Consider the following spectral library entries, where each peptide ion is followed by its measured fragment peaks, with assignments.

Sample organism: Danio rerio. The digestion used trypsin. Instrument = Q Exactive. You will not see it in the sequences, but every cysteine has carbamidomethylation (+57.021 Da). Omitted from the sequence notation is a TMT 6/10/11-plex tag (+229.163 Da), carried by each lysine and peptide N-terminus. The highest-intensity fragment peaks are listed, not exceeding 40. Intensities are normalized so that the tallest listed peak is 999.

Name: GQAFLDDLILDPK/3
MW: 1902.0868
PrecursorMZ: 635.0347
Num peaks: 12
120.08 239 Imm-F
230.17 223 cleaved tag
376.28 70 y1
473.33 999 y2
486.29 303 b3
605.36 76 a4
615.45 60
633.36 348 b4
975.49 61
976.50 653 b7
1089.58 68 b8
1199.97 62
Confidence: 99%